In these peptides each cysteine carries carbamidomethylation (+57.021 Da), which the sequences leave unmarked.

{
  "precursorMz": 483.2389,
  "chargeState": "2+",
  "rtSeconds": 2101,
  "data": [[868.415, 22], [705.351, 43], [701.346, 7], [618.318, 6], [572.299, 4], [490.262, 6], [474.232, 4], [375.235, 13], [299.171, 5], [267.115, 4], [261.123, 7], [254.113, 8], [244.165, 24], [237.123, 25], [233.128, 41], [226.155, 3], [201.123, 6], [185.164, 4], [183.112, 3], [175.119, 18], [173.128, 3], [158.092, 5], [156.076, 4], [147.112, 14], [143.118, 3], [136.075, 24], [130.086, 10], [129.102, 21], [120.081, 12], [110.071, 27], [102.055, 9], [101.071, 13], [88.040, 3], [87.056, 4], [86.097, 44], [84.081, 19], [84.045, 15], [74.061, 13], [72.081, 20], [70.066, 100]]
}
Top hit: PYSQDLSR [0.99]
Monoisotopic mass: 964.4614 Da | Bonds covered: 6 of 7 | Source protein: Protein bassoon (Bsn, O88737) | Protein positions: 681-688 | Observed mass: 964.463 Da | Order taken from the database: L6-S7
Assigned peaks:
- 70.066: P immonium
- 86.097: L/I immonium
- 705.351: y6
- 233.128: a2
- 237.123: y4-NH3++
- 136.075: Y immonium
- 868.415: y7
- 175.119: y1
- 84.045: Q-NH3 immonium
- 101.071: Q immonium
- 375.235: y3
- 261.123: b2
- 618.318: y5
- 201.123: LS internal
- 490.262: y4
- 158.092: y1-NH3
- 474.232: p-H2O++
- 173.128: LS-CO internal
- 183.112: LS-H2O internal
- 88.040: D immonium

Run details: Sample: Mus musculus. The sample: genotype: wild type. Enzyme used for proteolysis: trypsin. These are HCD spectra acquired on Q Exactive Plus.